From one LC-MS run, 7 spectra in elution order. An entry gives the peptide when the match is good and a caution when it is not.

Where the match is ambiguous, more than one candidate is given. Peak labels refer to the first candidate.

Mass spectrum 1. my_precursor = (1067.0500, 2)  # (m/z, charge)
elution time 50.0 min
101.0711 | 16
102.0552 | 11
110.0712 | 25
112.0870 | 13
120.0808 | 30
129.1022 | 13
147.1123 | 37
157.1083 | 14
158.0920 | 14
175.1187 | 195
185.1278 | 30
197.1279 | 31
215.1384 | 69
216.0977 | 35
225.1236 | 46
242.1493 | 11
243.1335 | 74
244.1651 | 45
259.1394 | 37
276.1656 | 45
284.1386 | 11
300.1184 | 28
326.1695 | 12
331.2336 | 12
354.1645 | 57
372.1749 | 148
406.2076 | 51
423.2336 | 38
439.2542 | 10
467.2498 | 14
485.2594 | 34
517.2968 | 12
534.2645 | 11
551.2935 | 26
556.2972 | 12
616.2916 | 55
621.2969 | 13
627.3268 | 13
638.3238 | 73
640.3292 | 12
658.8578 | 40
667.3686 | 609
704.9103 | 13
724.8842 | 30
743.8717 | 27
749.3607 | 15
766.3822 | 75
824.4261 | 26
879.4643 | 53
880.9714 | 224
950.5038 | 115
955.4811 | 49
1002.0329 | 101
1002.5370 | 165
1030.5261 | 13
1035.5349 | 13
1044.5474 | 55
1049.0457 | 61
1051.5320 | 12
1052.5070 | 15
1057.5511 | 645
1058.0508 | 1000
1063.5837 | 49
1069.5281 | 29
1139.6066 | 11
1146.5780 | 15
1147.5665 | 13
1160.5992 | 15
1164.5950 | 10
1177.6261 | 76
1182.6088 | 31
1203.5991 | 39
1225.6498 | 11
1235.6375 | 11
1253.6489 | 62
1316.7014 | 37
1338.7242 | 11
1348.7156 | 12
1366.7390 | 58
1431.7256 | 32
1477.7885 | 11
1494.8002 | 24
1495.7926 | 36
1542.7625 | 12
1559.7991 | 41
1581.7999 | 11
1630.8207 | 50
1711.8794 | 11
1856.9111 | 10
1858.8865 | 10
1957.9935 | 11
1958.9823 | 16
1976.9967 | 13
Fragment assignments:
  175.1187 y1+
  276.1656 y2+
  423.2336 y3+
  551.2935 y4+
  638.3238 y5+
  766.3822 y6+
  879.4643 y7+
  950.5038 y8+
  1063.5837 y9+
  1177.6261 y10+
  667.3686 y11++
  724.8842 y12++
  824.4261 y14++
  880.9714 y15++
  1002.0329 y17++
  243.1335 b2+
  372.1749 b3+
  485.2594 b4+
  556.2972 b5+
  955.4811 b8+
  1069.5281 b9+
  1182.6088 b10+
  1253.6489 b11+
  627.3268 b11++
  1366.7390 b12+
  1494.8002 b13+
  1957.9935 b17+
  157.1083 y1-H2O+
  158.0920 y1-NH3+
  259.1394 y2-NH3+
  406.2076 y3-NH3+
  534.2645 y4-NH3+
  621.2969 y5-NH3+
  749.3607 y6-NH3+
  1160.5992 y10-NH3+
  1316.7014 y11-NH3+
  658.8578 y11-NH3++
  1431.7256 y12-NH3+
  1559.7991 y13-NH3+
  1630.8207 y14-NH3+
  225.1236 b2-H2O+
  354.1645 b3-H2O+
  467.2498 b4-H2O+
  1052.5070 b9-NH3+
  1164.5950 b10-H2O+
  1235.6375 b11-H2O+
  1348.7156 b12-H2O+
  102.0552 a1+
  215.1384 a2+
  1225.6498 a11+
  1057.5511 parent-H2O++
  1058.0508 parent-NH3++
  185.1278 internal IA
  216.0977 internal QS
  242.1493 internal IQ
  101.0711 imm Q
  112.0870 imm R-NH3
  120.0808 imm F
  1002.5370 y17++ isotope
  1495.7926 b13+ isotope
  1958.9823 b17+ isotope
Peptide call: ELEIAQDRNIAIQSQFTR as its M+1 isotope (0.90)
Molecular formula: C91H150N28O31; Protein: Nucleoprotein TPR (TPR, P12270); Taxon: Homo sapiens

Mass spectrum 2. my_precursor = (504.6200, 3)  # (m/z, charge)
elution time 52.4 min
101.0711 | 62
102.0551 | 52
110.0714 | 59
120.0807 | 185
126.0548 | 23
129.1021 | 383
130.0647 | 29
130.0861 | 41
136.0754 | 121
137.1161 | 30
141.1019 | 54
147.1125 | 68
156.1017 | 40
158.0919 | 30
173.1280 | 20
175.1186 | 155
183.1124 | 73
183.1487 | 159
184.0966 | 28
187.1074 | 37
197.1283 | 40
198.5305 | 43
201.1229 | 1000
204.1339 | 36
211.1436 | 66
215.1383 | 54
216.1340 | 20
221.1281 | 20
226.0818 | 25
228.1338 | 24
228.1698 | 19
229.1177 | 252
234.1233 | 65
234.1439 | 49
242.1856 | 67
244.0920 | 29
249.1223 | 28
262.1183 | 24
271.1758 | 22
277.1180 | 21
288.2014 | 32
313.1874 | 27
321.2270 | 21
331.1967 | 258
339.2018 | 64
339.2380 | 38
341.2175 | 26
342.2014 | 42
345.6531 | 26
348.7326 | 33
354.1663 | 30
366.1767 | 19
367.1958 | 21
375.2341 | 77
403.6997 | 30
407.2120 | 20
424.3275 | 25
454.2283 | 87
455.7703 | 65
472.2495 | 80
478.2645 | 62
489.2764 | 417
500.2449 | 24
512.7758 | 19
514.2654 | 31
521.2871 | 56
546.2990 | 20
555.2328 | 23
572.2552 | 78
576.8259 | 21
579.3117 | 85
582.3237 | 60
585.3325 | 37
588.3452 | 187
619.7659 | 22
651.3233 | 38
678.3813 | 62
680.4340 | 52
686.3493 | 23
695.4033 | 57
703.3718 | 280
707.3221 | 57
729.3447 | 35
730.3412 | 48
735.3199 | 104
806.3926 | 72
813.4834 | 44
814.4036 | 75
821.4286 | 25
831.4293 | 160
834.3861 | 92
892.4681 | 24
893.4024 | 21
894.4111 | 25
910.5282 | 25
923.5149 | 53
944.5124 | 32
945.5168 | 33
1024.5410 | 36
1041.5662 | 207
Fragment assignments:
  175.1186 y1+
  288.2014 y2+
  375.2341 y3+
  489.2764 y4+
  588.3452 y5+
  703.3718 y6+
  831.4293 y7+
  944.5124 y8+
  1041.5662 y9+
  521.2871 y9++
  585.3325 y10++
  229.1177 b2+
  342.2014 b3+
  680.4340 b6+
  923.5149 b8+
  158.0919 y1-NH3+
  271.1758 y2-NH3+
  472.2495 y4-NH3+
  686.3493 y6-NH3+
  814.4036 y7-NH3+
  407.2120 y7-H2O++
  1024.5410 y9-NH3+
  512.7758 y9-NH3++
  576.8259 y10-NH3++
  201.1229 a2+
  183.1487 internal PI-CO
  211.1436 internal PI
  242.1856 internal LK
  244.0920 internal QD
  339.2018 internal PIQ
  339.2380 internal LKP
  454.2283 internal PIQD
  101.0711 imm Q
  945.5168 y8+ isotope
Peptide call: DLLKPIQDVNSLR as its M+1 isotope (0.90)
Molecular formula: C66H115N19O21; Protein: Lysine-specific demethylase 3A (KDM3A, Q9Y4C1); Taxon: Homo sapiens

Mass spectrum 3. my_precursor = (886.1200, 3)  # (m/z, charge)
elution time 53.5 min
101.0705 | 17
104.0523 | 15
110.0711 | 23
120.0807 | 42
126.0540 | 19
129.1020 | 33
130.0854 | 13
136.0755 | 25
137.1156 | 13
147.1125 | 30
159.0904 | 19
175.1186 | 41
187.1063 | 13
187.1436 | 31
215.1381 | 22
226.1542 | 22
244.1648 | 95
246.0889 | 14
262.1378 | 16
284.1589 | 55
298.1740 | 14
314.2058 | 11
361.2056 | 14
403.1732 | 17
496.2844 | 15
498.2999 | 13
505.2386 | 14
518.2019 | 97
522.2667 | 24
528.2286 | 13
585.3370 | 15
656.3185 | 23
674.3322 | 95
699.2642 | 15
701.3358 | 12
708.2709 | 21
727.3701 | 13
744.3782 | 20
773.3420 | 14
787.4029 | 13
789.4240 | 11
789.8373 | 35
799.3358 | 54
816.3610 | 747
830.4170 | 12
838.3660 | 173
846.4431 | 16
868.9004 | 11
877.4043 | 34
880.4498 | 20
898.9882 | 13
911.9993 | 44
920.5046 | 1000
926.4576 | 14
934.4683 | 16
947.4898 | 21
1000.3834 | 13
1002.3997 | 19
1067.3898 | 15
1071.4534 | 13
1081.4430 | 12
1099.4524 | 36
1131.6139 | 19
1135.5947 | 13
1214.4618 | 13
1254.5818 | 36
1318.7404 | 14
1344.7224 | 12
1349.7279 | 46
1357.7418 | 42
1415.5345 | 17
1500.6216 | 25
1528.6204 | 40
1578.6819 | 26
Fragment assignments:
  175.1186 y1+
  522.2667 y4+
  789.4240 y7+
  846.4431 y8+
  947.4898 y9+
  1131.6139 y11+
  1344.7224 y13+
  920.5046 y17++
  701.3358 b5+
  816.3610 b6+
  656.3185 b10++
  505.2386 y4-NH3+
  911.9993 y17-NH3++
  799.3358 b6-NH3+
  187.1436 internal IT-CO
  215.1381 internal IT
  496.2844 internal PRLE
  101.0705 imm Q
  136.0755 imm Y
  159.0904 imm W
Peptide call: RTQWEDPRLENVAITGPAVPYSR as its M+1 isotope (0.90)
Molecular formula: C117H183N35O36; Protein: E3 ubiquitin-protein ligase NEDD4 (NEDD4, P46934); Taxon: Homo sapiens

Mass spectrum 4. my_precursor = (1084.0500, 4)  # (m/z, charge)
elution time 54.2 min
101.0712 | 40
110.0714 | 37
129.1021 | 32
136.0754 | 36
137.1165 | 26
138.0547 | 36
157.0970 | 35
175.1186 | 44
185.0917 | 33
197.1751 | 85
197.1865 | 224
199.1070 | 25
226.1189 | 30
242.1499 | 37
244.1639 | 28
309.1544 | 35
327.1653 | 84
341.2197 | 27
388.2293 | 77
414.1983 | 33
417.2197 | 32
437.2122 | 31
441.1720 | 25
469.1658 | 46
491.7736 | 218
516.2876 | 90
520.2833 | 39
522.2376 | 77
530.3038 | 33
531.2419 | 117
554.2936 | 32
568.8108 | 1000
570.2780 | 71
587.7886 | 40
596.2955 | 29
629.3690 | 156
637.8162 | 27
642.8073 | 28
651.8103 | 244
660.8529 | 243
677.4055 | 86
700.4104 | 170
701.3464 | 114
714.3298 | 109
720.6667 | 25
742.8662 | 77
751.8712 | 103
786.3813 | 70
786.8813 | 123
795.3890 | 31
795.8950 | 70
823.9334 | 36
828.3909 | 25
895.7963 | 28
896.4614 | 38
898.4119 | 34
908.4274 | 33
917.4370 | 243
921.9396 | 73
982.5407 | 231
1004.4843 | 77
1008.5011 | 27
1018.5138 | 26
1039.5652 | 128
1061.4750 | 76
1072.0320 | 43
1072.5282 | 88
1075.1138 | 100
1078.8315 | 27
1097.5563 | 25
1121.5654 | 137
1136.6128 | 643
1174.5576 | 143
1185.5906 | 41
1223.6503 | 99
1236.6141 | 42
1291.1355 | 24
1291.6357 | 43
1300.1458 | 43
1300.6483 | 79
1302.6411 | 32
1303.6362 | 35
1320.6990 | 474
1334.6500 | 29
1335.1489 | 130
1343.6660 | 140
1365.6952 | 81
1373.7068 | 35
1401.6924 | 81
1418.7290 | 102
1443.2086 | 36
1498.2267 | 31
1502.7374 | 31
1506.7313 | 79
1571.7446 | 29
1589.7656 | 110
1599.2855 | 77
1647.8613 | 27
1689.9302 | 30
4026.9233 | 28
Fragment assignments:
  175.1186 y1+
  388.2293 y3+
  516.2876 y4+
  629.3690 y5+
  700.4104 y6+
  982.5407 y9+
  491.7736 y9++
  1039.5652 y10+
  520.2833 y10++
  1136.6128 y11+
  568.8108 y11++
  1223.6503 y12+
  1320.6990 y13+
  660.8529 y13++
  823.9334 y16++
  1300.6483 y37+++
  570.2780 b4+
  714.3298 b6+
  898.4119 b8+
  1061.4750 b9+
  531.2419 b9++
  1174.5576 b10+
  587.7886 b10++
  651.8103 b11++
  1401.6924 b12+
  701.3464 b12++
  1502.7374 b13+
  751.8712 b13++
  1589.7656 b14+
  795.3890 b14++
  1072.0320 b19++
  1121.5654 b20++
  1185.5906 b21++
  1300.1458 b23++
  1343.6660 b24++
  1506.7313 b27++
  522.2376 b9-H2O++
  642.8073 b11-H2O++
  742.8662 b13-H2O++
  1571.7446 b14-H2O+
  786.3813 b14-H2O++
  786.8813 b14-NH3++
  1291.1355 b23-H2O++
  1291.6357 b23-NH3++
  1334.6500 b24-H2O++
  1335.1489 b24-NH3++
  1498.2267 b27-NH3++
  157.0970 internal SP-CO
  185.0917 internal SP
  199.1070 internal PT
  226.1189 internal QP
  242.1499 internal IQ
  309.1544 internal PGPG
  327.1653 internal PTQ
  341.2197 internal IQV
  414.1983 internal TQSP
  437.2122 internal PGPGQ
  554.2936 internal PLSQQ
  101.0712 imm Q
  110.0714 imm H
  136.0754 imm Y
  795.8950 b14++ isotope
  1072.5282 b19++ isotope
Peptide call: RFEHGSPSYIQVTSPLSQQVQTQSPTQPSPGPGQALQNVR as its M+1 isotope (0.90)
Molecular formula: C187H295N57O62

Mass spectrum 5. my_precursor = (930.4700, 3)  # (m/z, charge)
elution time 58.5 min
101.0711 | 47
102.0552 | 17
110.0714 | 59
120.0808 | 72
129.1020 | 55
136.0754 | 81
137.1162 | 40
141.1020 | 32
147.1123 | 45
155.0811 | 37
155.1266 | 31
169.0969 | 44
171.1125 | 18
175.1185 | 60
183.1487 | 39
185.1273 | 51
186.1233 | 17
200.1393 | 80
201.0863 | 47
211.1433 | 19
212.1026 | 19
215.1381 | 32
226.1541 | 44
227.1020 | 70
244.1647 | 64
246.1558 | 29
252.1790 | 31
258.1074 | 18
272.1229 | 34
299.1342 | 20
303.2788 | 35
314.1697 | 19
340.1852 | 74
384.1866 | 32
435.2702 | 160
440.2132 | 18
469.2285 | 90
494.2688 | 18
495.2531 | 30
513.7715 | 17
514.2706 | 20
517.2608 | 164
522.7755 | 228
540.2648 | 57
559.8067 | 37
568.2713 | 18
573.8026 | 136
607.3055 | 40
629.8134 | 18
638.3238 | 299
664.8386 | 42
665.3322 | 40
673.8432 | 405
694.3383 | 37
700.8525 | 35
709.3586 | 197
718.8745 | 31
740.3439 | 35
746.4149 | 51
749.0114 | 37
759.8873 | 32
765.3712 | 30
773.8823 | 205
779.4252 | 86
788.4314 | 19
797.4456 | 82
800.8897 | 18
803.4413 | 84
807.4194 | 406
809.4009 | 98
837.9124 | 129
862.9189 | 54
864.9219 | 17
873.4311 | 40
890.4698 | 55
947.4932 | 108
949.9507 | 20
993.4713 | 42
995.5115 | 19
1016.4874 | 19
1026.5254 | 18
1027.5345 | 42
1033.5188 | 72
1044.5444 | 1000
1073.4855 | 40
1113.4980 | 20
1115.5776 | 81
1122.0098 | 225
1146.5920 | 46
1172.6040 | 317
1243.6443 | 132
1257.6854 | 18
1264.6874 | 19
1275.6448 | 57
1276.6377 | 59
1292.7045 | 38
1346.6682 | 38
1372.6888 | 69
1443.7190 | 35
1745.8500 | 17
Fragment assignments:
  175.1185 y1+
  435.2702 y3+
  746.4149 y6+
  803.4413 y7+
  890.4698 y8+
  947.4932 y9+
  1044.5444 y10+
  522.7755 y10++
  1115.5776 y11+
  1172.6040 y12+
  1243.6443 y13+
  1372.6888 y14+
  1443.7190 y15+
  607.3055 b5+
  694.3383 b6+
  807.4194 b7+
  1033.5188 b9+
  517.2608 b9++
  1146.5920 b10+
  573.8026 b10++
  1275.6448 b11+
  638.3238 b11++
  1346.6682 b12+
  673.8432 b12++
  709.3586 b13++
  773.8823 b14++
  809.4009 b15++
  837.9124 b16++
  1745.8500 b17+
  873.4311 b17++
  1026.5254 y10-H2O+
  513.7715 y10-H2O++
  1016.4874 b9-NH3+
  629.8134 b11-NH3++
  664.8386 b12-H2O++
  665.3322 b12-NH3++
  700.8525 b13-NH3++
  765.3712 b14-NH3++
  800.8897 b15-NH3++
  864.9219 b17-NH3++
  779.4252 a7+
  141.1020 internal AP-CO
  155.0811 internal PG
  169.0969 internal AP
  183.1487 internal LP-CO
  201.0863 internal EA
  211.1433 internal LP
  227.1020 internal PE
  258.1074 internal EAG
  272.1229 internal EAA
  299.1342 internal PGSG
  314.1697 internal LEA
  340.1852 internal LPE
  469.2285 internal PELE
  495.2531 internal PGSGPV
  540.2648 internal PELEA
  101.0711 imm Q
  102.0552 imm E
  110.0714 imm H
  120.0808 imm F
  514.2706 y10-H2O++ isotope
  1276.6377 b11+ isotope
Peptide call: ARHQNSLPELEAAEAGAPGSGPVDLFR (0.99)
Molecular formula: C120H189N37O40; Protein: Leukocyte receptor cluster member 1 (LENG1, Q96BZ8); Taxon: Homo sapiens

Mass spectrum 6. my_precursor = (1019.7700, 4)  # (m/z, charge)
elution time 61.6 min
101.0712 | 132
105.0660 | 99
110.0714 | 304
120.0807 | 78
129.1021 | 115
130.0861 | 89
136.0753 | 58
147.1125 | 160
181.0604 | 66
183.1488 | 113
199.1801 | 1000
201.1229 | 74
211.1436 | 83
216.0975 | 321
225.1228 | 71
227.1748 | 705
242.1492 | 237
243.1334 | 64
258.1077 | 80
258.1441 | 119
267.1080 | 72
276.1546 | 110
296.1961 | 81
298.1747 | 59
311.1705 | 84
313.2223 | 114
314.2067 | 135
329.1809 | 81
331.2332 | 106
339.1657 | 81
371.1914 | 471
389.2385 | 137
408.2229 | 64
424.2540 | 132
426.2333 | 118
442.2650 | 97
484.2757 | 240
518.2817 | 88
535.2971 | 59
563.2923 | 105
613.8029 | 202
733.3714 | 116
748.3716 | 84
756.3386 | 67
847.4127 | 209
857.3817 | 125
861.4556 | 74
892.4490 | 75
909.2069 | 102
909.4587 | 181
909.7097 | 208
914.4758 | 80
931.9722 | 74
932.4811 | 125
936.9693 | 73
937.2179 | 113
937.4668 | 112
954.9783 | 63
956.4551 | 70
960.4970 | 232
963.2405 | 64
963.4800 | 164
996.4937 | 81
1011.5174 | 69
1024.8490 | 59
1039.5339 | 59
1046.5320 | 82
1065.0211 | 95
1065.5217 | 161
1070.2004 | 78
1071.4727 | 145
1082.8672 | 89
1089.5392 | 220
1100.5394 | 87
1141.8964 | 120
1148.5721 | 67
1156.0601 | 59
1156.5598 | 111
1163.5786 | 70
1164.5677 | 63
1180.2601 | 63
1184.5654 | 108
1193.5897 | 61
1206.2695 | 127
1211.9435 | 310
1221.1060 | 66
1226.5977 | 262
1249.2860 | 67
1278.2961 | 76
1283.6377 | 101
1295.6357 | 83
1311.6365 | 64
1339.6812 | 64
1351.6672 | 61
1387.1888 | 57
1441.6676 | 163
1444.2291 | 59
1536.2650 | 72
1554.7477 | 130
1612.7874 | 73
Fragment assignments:
  147.1125 y1+
  276.1546 y2+
  389.2385 y3+
  518.2817 y4+
  733.3714 y6+
  847.4127 y7+
  960.4970 y8+
  1089.5392 y9+
  1226.5977 y10+
  613.8029 y10++
  1339.6812 y11+
  1612.7874 y13+
  931.9722 y15++
  996.4937 y16++
  1065.0211 y17++
  1100.5394 y18++
  1164.5677 y19++
  1221.1060 y20++
  1351.6672 y22++
  1387.1888 y23++
  1536.2650 y26++
  1070.2004 y27+++
  1141.8964 y29+++
  1211.9435 y31+++
  1283.6377 y33+++
  227.1748 b2+
  314.2067 b3+
  442.2650 b4+
  129.1021 y1-H2O+
  130.0861 y1-NH3+
  258.1441 y2-H2O+
  1156.0601 y19-NH3++
  296.1961 b3-H2O+
  424.2540 b4-H2O+
  199.1801 a2+
  183.1488 internal PI-CO
  201.1229 internal LS
  211.1436 internal PI
  216.0975 internal SQ
  225.1228 internal EI-H2O
  242.1492 internal QL
  243.1334 internal EI
  258.1077 internal QE
  267.1080 internal HE
  298.1747 internal PIS
  311.1705 internal LSQ-H2O
  329.1809 internal LSQ
  371.1914 internal QEL
  426.2333 internal LSQP
  563.2923 internal PISQH
  101.0712 imm Q
  110.0714 imm H
  120.0807 imm F
  932.4811 y15++ isotope
  1065.5217 y17++ isotope
  1156.5598 y19-NH3++ isotope
Peptide call: LLSQPISQHGQLANFLQAHEHLSWLHEINSQELEK as its M+1 isotope (0.55); alternatively LLSQPISQ[+0.9840]HGQLANFLQAHEHLSWLHEINSQELEK (0.25); alternatively LLSQPISQHGQ[+0.9840]LANFLQAHEHLSWLHEINSQELEK (0.05)
Protein: Nuclear pore complex protein Nup133 (NUP133, Q8WUM0); Taxon: Homo sapiens

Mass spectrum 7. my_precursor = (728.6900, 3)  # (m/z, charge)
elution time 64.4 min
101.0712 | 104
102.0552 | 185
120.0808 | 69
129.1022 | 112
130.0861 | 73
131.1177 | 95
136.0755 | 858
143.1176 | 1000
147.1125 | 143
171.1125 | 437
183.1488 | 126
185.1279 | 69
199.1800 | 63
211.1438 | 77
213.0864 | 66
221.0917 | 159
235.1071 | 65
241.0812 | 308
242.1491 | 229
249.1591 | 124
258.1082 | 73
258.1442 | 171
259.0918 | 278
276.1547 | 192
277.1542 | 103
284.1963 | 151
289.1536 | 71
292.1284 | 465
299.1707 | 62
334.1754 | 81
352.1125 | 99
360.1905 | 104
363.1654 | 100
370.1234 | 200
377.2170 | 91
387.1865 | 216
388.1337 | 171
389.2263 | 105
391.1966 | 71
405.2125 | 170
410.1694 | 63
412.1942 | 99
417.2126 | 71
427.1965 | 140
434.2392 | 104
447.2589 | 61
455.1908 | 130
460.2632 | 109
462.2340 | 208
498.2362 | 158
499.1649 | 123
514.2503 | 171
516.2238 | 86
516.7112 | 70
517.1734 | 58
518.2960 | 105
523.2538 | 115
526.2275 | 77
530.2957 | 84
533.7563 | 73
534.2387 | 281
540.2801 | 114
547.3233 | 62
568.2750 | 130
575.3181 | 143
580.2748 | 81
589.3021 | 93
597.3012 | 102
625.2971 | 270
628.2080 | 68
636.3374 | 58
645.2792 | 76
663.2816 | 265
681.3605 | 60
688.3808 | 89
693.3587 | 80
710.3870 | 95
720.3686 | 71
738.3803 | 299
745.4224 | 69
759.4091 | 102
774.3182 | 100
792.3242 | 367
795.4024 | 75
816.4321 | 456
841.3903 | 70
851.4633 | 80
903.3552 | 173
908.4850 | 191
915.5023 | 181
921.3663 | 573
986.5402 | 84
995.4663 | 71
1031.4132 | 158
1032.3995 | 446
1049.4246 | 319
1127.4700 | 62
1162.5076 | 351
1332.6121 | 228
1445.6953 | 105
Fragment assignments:
  147.1125 y1+
  276.1547 y2+
  534.2387 y4+
  663.2816 y5+
  792.3242 y6+
  921.3663 y7+
  1049.4246 y8+
  1162.5076 y9+
  1332.6121 y11+
  1445.6953 y12+
  171.1125 b2+
  334.1754 b3+
  391.1966 b4+
  462.2340 b5+
  625.2971 b6+
  738.3803 b7+
  851.4633 b8+
  908.4850 b9+
  129.1022 y1-H2O+
  130.0861 y1-NH3+
  258.1442 y2-H2O+
  387.1865 y3-H2O+
  516.2238 y4-H2O+
  774.3182 y6-H2O+
  903.3552 y7-H2O+
  1031.4132 y8-H2O+
  1032.3995 y8-NH3+
  720.3686 b7-H2O+
  143.1176 a2+
  434.2392 a5+
  597.3012 a6+
  710.3870 a7+
  221.0917 internal YG
  235.1071 internal AY
  241.0812 internal EE-H2O
  242.1491 internal LQ
  249.1591 internal YI-CO
  258.1082 internal QE
  259.0918 internal EE
  277.1542 internal YI
  284.1963 internal ILG
  292.1284 internal YGA
  370.1234 internal EEE-H2O
  388.1337 internal EEE
  405.2125 internal GAYI
  447.2589 internal YILG
  455.1908 internal YGAY
  517.1734 internal EEEE
  101.0712 imm Q
  102.0552 imm E
  136.0755 imm Y
Peptide call: AVYGAYILGILQEEEEEEK as its M+1 isotope (0.90)
Molecular formula: C98H151N21O35; Protein: Coiled-coil domain-containing protein 43 (CCDC43, Q96MW1); Taxon: Homo sapiens

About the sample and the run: Sample organism: Homo sapiens. Conditions of this sample: strain: HEK293; material: cells; extract: total proteome; method: SILAC labelling; fraction: 02. Protease used: trypsin. Fragmentation was done with HCD.